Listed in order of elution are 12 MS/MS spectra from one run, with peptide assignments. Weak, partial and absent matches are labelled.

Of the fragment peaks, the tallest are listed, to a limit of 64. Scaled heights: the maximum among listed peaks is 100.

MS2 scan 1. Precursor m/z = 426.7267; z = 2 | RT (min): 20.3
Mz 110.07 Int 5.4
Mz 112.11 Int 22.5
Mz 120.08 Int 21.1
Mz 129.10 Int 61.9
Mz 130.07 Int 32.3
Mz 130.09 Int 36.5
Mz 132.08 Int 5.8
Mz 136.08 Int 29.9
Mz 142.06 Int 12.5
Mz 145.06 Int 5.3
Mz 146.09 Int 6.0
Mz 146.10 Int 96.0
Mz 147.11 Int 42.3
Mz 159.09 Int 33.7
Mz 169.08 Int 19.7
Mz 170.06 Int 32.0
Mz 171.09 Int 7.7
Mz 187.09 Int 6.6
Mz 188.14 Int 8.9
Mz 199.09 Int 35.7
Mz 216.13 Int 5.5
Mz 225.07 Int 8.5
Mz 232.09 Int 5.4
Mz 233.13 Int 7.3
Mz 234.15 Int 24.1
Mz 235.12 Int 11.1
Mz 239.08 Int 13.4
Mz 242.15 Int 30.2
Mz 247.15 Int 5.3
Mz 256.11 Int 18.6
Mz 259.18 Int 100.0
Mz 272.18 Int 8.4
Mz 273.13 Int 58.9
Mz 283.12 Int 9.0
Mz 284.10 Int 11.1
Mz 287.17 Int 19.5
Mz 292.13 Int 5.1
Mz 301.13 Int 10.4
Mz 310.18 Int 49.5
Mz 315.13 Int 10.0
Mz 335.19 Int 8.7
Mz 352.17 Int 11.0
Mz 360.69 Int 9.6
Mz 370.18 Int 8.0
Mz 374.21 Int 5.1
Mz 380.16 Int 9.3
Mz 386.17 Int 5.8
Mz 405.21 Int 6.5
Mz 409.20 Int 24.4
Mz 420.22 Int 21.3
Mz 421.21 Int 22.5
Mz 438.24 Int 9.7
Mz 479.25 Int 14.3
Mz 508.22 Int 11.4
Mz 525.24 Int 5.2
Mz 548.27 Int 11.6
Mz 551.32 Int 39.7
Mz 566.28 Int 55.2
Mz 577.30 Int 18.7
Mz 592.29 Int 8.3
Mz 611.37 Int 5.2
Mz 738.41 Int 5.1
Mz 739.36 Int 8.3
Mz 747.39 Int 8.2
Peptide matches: no peptide assigned

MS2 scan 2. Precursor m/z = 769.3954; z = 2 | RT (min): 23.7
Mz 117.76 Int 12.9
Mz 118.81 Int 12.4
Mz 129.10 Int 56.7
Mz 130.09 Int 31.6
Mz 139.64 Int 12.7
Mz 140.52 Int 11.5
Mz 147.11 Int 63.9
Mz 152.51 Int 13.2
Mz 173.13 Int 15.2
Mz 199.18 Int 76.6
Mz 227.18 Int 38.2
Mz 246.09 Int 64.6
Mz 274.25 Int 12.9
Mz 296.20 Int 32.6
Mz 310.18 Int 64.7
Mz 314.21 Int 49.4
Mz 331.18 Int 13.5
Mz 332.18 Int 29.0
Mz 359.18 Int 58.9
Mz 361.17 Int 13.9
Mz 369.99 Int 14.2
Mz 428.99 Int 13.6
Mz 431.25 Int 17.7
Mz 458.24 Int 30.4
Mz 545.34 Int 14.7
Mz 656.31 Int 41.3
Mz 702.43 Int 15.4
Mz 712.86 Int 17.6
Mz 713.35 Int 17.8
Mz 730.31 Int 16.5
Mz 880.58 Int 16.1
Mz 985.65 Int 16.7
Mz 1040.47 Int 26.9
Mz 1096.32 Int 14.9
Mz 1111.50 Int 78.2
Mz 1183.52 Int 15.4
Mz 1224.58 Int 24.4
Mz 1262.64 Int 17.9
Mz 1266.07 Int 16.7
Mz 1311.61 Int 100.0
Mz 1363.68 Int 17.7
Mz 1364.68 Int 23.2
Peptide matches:
1) ILSLAQDQVGGSAEK, carrying a sodium ion in place of a proton (+21.982 Da) at an undetermined site	fairly confident, 90%
Fragment ions:
m/z 147.11: y1
m/z 1040.47: y10
m/z 1111.50: y11
m/z 1224.58: y12
m/z 1311.61: y13
m/z 656.31: y13^2
m/z 712.86: y14^2
m/z 227.18: b2
m/z 314.21: b3
m/z 1262.64: b13
m/z 129.10: y1-18
m/z 130.09: y1-17
m/z 296.20: b3-18
m/z 199.18: a2

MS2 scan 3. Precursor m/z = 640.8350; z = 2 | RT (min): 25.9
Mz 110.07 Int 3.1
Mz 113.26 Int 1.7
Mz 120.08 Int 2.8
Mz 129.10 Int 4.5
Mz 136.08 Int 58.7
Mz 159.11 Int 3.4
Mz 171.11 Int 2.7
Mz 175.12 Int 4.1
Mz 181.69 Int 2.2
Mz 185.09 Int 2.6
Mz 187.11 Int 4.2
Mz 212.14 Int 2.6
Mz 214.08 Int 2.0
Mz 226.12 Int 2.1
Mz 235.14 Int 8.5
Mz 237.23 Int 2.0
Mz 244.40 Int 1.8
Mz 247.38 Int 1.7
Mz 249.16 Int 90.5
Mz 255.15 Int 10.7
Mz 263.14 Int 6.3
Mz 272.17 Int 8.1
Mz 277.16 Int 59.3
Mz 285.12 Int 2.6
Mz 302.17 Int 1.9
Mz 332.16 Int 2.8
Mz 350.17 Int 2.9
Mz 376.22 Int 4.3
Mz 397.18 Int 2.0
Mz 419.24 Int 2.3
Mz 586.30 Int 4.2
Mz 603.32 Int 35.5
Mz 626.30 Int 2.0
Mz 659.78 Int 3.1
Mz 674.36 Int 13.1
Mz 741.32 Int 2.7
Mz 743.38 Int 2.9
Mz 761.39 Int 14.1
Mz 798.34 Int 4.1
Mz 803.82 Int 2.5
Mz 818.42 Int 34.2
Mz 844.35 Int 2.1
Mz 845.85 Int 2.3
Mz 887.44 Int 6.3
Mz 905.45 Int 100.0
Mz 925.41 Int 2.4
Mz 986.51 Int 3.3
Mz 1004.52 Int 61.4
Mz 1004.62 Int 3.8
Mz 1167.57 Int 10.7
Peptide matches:
1) IYVSGSAPSFPR	confident, 99%
Fragment ions:
m/z 175.12: y1
m/z 272.17: y2
m/z 419.24: y3
m/z 603.32: y5
m/z 674.36: y6
m/z 761.39: y7
m/z 818.42: y8
m/z 905.45: y9
m/z 1004.52: y10
m/z 277.16: b2
m/z 376.22: b3
m/z 255.15: y2-17
m/z 586.30: y5-17
m/z 743.38: y7-18
m/z 887.44: y9-18
m/z 986.51: y10-18
m/z 249.16: a2
m/z 159.11: int VS-28
m/z 185.09: int PS
m/z 187.11: int VS
m/z 235.14: int YV-28
m/z 263.14: int YV
m/z 332.16: int PSF
m/z 350.17: int YVS
m/z 120.08: F immonium
m/z 136.08: Y immonium

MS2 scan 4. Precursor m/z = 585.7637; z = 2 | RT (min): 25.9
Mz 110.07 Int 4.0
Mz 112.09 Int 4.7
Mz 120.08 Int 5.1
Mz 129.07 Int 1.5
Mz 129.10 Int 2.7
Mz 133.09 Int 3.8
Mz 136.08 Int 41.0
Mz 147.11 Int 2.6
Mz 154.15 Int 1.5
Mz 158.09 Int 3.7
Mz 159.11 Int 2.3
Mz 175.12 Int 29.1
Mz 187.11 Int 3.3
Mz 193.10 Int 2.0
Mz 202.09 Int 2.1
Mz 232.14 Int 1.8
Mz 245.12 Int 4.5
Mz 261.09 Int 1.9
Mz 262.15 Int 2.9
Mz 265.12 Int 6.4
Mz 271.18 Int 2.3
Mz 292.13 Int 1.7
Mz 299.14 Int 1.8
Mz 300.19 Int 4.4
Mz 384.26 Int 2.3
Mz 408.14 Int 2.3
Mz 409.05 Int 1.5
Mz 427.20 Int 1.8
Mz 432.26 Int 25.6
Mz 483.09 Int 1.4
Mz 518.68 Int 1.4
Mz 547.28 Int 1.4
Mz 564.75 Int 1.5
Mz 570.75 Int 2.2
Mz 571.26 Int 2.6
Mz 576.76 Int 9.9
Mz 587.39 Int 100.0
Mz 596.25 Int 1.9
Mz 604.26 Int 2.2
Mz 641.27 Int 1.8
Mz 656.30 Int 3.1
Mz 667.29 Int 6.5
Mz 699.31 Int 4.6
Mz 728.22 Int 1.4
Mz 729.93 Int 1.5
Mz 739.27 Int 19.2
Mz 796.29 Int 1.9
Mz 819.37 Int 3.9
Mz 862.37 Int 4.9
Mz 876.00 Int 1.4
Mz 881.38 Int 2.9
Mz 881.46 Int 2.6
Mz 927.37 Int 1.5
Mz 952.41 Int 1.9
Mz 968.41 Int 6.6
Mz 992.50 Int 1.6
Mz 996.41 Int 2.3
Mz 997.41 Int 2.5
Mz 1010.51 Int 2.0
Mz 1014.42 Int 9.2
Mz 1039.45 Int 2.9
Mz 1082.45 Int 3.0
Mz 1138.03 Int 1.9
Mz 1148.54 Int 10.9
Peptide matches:
1) AGYYFDGISR and a sodium ion in place of a proton (+21.982 Da), position not fixed by the fragments	fairly confident, 90%
Fragment ions:
m/z 175.12: y1
m/z 262.15: y2
m/z 432.26: y4
m/z 129.07: b2
m/z 292.13: b3
m/z 739.27: b6
m/z 796.29: b7
m/z 996.41: b9
m/z 158.09: y1-17
m/z 245.12: y2-17
m/z 699.31: y6-17
m/z 862.37: y7-17
m/z 1082.45: y9-17
m/z 968.41: a9
m/z 576.76: precursor-18^2
m/z 112.09: R-17 immonium
m/z 120.08: F immonium
m/z 136.08: Y immonium
m/z 997.41: b9 M+1

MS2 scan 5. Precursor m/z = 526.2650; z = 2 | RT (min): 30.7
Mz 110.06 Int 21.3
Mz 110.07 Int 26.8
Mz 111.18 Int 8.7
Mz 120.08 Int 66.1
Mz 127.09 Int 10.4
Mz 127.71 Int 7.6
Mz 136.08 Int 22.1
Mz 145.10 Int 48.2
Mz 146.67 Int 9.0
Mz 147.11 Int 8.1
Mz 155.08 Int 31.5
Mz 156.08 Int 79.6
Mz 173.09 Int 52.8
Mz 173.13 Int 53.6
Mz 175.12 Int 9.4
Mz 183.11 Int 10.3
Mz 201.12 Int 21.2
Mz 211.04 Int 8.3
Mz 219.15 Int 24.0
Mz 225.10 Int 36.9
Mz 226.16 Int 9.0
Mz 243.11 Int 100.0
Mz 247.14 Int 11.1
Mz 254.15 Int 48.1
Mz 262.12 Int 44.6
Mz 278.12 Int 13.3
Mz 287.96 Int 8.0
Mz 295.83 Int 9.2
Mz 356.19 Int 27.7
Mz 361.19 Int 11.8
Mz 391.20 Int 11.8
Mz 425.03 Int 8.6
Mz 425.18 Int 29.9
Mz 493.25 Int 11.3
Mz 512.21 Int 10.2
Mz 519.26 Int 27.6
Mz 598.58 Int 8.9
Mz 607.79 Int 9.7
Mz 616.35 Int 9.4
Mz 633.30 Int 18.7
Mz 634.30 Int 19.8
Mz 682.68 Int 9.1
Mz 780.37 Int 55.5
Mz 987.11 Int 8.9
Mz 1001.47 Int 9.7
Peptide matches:
1) ATVFNYLSH	confident, 99%
Fragment ions:
m/z 156.08: y1
m/z 243.11: y2
m/z 356.19: y3
m/z 519.26: y4
m/z 633.30: y5
m/z 780.37: y6
m/z 173.09: b2
m/z 225.10: y2-18
m/z 155.08: b2-18
m/z 254.15: b3-18
m/z 145.10: a2
m/z 173.13: int TV-28
m/z 183.11: int TV-18
m/z 201.12: int TV
m/z 219.15: int VF-28
m/z 247.14: int VF
m/z 262.12: int FN
m/z 278.12: int NY
m/z 361.19: int VFN
m/z 391.20: int NYL
m/z 425.18: int FNY
m/z 110.07: H immonium
m/z 120.08: F immonium
m/z 136.08: Y immonium

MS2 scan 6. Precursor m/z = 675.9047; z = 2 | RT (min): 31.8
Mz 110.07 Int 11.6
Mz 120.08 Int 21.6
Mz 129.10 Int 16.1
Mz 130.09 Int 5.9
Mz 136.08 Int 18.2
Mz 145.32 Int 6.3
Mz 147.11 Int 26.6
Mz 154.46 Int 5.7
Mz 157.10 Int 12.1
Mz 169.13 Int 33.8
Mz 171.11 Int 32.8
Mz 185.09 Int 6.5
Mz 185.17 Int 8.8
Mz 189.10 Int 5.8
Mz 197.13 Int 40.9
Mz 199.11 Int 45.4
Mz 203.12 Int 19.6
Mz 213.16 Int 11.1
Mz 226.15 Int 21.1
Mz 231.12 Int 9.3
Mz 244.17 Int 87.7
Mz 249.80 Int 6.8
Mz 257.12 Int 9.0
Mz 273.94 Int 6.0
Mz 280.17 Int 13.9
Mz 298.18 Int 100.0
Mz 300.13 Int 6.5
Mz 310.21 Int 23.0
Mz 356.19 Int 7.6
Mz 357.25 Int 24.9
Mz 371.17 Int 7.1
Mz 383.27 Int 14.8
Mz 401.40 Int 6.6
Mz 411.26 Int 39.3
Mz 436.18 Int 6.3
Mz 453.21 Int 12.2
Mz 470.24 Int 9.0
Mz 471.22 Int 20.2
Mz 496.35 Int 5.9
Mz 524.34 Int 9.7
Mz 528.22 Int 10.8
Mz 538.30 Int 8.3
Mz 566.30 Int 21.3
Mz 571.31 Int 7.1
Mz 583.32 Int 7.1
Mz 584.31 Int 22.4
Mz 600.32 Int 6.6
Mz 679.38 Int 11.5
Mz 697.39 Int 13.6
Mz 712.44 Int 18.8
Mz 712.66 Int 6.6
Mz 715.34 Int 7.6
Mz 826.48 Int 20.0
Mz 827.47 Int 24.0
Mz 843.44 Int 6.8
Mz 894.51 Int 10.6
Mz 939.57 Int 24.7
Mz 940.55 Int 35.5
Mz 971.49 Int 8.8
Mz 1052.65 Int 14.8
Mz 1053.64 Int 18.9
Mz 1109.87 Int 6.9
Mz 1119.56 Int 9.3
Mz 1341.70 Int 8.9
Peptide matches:
1) TPVILN[Deamidated]GQAVLPK	confident, 98%
Fragment ions:
m/z 147.11: y1
m/z 244.17: y2
m/z 357.25: y3
m/z 712.44: y7
m/z 827.47: y8
m/z 940.55: y9
m/z 1053.64: y10
m/z 199.11: b2
m/z 298.18: b3
m/z 411.26: b4
m/z 524.34: b5
m/z 129.10: y1-18
m/z 130.09: y1-17
m/z 226.15: y2-18
m/z 280.17: b3-18
m/z 171.11: a2
m/z 383.27: a4
m/z 496.35: a5
m/z 169.13: int PV-28
m/z 185.17: int VI-28
m/z 197.13: int PV
m/z 213.16: int VI
m/z 257.12: int GQA
m/z 310.21: int PVI
m/z 356.19: int GQAV

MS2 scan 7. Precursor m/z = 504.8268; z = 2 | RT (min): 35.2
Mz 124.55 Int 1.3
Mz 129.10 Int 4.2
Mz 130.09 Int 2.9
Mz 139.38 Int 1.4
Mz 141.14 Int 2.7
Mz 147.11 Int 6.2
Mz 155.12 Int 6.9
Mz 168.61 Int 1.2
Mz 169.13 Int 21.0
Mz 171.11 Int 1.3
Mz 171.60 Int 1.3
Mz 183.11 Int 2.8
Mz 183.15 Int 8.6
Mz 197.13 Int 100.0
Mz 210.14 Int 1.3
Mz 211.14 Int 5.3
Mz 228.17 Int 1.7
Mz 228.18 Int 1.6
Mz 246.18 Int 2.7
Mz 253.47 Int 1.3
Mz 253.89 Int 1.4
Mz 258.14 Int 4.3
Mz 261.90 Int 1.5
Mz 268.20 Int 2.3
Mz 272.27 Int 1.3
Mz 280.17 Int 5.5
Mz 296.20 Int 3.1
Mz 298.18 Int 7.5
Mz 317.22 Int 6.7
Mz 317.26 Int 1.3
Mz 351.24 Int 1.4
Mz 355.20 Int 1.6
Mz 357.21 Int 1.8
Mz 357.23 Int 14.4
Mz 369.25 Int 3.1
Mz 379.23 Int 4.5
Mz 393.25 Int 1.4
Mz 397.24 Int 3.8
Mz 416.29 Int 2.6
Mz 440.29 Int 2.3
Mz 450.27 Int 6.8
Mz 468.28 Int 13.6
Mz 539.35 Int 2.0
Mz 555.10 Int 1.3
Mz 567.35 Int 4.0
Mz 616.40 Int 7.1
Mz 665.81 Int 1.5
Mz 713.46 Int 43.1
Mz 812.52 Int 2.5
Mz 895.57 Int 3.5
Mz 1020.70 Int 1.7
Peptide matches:
1) [Delta:H(2)C(2)]-IGVPLSVAVK	leaning, 75%
2) other	doubtful, 25%
Fragment ions:
m/z 147.11: y1
m/z 246.18: y2
m/z 317.22: y3
m/z 416.29: y4
m/z 616.40: y6
m/z 713.46: y7
m/z 357.23: y7^2
m/z 812.52: y8
m/z 197.13: b2
m/z 296.20: b3
m/z 393.25: b4
m/z 129.10: y1-18
m/z 130.09: y1-17
m/z 228.17: y2-18
m/z 169.13: a2
m/z 268.20: a3
m/z 171.11: int VA
m/z 183.15: int PL-28
m/z 211.14: int PL
m/z 258.14: int SVA
m/z 280.17: int PLS-18
m/z 298.18: int PLS
m/z 357.21: int SVAV
m/z 397.24: int VPLS
m/z 468.28: int PLSVA
m/z 567.35: int PLSVAV

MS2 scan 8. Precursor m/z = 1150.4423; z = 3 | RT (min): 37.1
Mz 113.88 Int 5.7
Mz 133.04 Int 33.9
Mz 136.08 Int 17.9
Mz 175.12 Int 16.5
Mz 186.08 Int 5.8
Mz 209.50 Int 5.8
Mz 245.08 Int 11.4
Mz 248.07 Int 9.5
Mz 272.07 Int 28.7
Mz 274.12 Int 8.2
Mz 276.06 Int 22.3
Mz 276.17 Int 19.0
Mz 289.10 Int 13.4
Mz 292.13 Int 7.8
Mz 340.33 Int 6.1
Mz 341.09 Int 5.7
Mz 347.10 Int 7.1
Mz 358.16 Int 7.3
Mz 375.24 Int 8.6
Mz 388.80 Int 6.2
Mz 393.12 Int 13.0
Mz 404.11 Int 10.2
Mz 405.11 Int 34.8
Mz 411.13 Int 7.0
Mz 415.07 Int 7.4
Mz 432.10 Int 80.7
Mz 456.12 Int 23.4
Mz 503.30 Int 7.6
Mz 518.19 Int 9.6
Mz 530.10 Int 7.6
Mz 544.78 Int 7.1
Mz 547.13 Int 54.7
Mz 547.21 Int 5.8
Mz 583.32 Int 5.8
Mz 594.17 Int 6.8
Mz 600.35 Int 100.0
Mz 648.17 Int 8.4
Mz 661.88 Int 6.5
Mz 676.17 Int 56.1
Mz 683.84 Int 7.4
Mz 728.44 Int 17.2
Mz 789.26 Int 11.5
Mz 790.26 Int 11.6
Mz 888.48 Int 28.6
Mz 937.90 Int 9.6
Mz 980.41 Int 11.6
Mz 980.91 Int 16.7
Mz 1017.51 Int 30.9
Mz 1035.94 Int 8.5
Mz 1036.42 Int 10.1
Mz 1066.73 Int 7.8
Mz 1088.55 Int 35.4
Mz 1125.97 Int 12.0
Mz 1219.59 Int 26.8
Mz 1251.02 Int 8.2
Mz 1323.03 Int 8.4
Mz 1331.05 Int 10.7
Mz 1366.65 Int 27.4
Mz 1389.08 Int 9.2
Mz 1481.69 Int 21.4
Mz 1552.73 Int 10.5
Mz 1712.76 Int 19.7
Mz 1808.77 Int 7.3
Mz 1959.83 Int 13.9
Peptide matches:
1) C[Carbamidomethyl]Q[Ammonia-loss]C[Carbamidomethyl]DELC[Carbamidomethyl]SYYQSC[Carbamidomethyl]C[Carbamidomethyl]ADFMAEC[Carbamidomethyl]KPQVTR	leaning, 75%
2) other	doubtful, 25%
Fragment ions:
m/z 175.12: y1
m/z 276.17: y2
m/z 375.24: y3
m/z 503.30: y4
m/z 600.35: y5
m/z 728.44: y6
m/z 888.48: y7
m/z 1017.51: y8
m/z 1088.55: y9
m/z 544.78: y9^2
m/z 1219.59: y10
m/z 1366.65: y11
m/z 683.84: y11^2
m/z 1481.69: y12
m/z 1552.73: y13
m/z 1712.76: y14
m/z 1959.83: y16
m/z 980.41: y16^2
m/z 1125.97: y18^2
m/z 1251.02: y20^2
m/z 272.07: b2
m/z 432.10: b3
m/z 547.13: b4
m/z 676.17: b5
m/z 789.26: b6
m/z 583.32: y5-17
m/z 1035.94: y17-17^2
m/z 415.07: b3-17
m/z 530.10: b4-17
m/z 133.04: a1
m/z 404.11: a3
m/z 648.17: a5
m/z 245.08: int DE
m/z 248.07: int C[Carbamidomethyl]S
m/z 274.12: int LC[Carbamidomethyl]
m/z 276.06: int C[Carbamidomethyl]D
m/z 292.13: int YQ
m/z 347.10: int C[Carbamidomethyl]AD
m/z 358.16: int DEL
m/z 393.12: int C[Carbamidomethyl]SY-18
m/z 405.11: int C[Carbamidomethyl]DE
m/z 411.13: int C[Carbamidomethyl]SY
m/z 518.19: int C[Carbamidomethyl]DEL
m/z 136.08: Y immonium
m/z 790.26: b6 M+1
m/z 980.91: y16^2 M+1

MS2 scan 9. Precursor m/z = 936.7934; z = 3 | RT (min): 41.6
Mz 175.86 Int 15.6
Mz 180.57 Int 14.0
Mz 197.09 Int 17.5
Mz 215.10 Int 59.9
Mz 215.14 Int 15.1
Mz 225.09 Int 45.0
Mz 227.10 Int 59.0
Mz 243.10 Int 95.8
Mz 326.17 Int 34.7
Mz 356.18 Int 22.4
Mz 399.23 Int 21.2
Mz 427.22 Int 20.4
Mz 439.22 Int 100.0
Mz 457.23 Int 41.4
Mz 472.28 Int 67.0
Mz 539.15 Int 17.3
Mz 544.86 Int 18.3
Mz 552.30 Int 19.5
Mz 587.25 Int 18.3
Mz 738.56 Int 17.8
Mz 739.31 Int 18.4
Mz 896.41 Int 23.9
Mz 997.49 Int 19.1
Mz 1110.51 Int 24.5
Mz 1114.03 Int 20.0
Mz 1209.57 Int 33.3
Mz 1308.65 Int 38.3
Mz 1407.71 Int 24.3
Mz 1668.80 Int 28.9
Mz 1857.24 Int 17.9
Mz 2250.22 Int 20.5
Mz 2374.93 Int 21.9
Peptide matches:
1) [Delta:H(2)C(2)]-DTLTISGTPEVTC[Carbamidomethyl]VVVDVGHDDPEVK	tentative, 40%
2) other	tentative, 60%
Fragment ions:
m/z 472.28: y4
m/z 896.41: y8
m/z 1110.51: y10
m/z 1209.57: y11
m/z 1308.65: y12
m/z 1407.71: y13
m/z 1668.80: y15
m/z 997.49: y18^2
m/z 243.10: b2
m/z 356.18: b3
m/z 457.23: b4
m/z 225.09: b2-18
m/z 439.22: b4-18
m/z 552.30: b5-18
m/z 215.10: a2
m/z 215.14: int TL
m/z 227.10: int PE
m/z 326.17: int PEV
m/z 427.22: int TPEV

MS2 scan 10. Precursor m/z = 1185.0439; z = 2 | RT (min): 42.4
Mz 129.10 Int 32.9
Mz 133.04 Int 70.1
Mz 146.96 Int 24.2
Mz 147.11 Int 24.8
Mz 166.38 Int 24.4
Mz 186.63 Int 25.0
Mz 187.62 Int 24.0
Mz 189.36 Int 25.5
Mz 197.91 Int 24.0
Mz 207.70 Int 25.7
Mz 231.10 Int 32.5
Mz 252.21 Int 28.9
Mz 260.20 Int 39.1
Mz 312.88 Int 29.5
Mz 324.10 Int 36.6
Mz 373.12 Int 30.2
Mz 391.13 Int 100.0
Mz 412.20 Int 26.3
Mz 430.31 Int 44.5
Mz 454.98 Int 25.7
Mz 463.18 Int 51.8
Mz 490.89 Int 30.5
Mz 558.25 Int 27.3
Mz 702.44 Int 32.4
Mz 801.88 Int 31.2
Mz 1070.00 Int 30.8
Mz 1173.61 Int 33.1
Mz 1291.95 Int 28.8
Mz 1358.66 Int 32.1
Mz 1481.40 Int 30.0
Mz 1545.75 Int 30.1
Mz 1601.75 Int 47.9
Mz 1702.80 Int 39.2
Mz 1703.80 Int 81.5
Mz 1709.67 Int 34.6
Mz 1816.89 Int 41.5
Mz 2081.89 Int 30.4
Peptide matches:
1) TEC[Carbamidomethyl]YITGWGETQGTFGEGLLK and a sodium ion in place of a proton (+21.982 Da), position not fixed by the fragments	tentative, 40%
2) other	tentative, 60%
Fragment ions:
m/z 147.11: y1
m/z 260.20: y2
m/z 430.31: y4
m/z 1358.66: y13
m/z 1601.75: y15
m/z 1702.80: y16
m/z 1070.00: y19^2
m/z 231.10: b2
m/z 391.13: b3
m/z 129.10: y1-18
m/z 373.12: b3-18
m/z 133.04: C(cam) immonium

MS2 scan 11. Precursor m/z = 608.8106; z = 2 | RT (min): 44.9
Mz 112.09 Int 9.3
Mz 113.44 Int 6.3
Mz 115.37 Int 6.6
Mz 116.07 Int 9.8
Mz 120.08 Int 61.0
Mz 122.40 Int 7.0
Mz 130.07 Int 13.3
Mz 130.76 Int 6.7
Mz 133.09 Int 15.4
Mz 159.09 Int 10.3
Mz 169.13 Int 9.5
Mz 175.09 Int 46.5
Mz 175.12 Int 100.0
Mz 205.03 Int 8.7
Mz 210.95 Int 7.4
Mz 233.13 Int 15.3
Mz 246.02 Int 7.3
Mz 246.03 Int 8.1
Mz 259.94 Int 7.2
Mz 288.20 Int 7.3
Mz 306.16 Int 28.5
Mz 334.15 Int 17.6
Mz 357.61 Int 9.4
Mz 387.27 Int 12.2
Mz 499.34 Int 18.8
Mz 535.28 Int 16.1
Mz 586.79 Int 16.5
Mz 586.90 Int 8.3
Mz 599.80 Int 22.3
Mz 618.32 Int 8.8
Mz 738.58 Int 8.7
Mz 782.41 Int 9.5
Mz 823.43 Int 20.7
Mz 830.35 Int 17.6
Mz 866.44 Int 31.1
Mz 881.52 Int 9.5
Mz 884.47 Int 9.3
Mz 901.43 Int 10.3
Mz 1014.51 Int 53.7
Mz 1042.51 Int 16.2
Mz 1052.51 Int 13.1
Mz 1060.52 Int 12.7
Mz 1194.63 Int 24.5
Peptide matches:
1) FWTFPEVLR plus a sodium ion in place of a proton (+21.982 Da), site not determined	fairly confident, 90%
Fragment ions:
m/z 175.12: y1
m/z 288.20: y2
m/z 387.27: y3
m/z 782.41: y6
m/z 535.28: y8^2
m/z 334.15: b2
m/z 830.35: b6
m/z 1042.51: b8
m/z 618.32: y5-17
m/z 866.44: y7-17
m/z 1052.51: y8-17
m/z 306.16: a2
m/z 1014.51: a8
m/z 599.80: precursor-18^2
m/z 112.09: R-17 immonium
m/z 120.08: F immonium
m/z 159.09: W immonium

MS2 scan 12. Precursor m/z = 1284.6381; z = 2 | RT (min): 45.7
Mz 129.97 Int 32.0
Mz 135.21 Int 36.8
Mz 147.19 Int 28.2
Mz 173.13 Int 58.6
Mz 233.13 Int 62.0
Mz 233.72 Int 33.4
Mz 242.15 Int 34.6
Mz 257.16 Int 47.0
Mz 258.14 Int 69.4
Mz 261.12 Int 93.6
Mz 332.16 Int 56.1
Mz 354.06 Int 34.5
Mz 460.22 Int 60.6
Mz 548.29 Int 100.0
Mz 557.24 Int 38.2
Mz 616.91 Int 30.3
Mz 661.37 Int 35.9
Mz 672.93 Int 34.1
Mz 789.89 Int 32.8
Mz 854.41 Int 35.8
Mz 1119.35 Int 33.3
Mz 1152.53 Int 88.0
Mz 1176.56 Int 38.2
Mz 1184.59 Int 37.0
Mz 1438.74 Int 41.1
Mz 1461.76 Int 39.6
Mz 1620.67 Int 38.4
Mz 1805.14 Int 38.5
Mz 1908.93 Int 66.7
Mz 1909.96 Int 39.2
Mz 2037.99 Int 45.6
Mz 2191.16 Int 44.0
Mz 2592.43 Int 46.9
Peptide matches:
1) SLPYAQNIQDQLSGLQELC[Carbamidomethyl]LQK with a sodium ion in place of a proton (+21.982 Da); the site is not settled	tentative, 40%
2) other	tentative, 60%
Fragment ions:
m/z 548.29: y4
m/z 661.37: y5
m/z 1908.93: y16
m/z 1184.59: y20^2
m/z 1152.53: b10
m/z 257.16: y2-18
m/z 258.14: y2-17
m/z 173.13: a2
m/z 332.16: int PYA
m/z 460.22: int PYAQ

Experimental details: Proteins were proteolysed with trypsin. Tandem mass spectra were obtained on Q Exactive.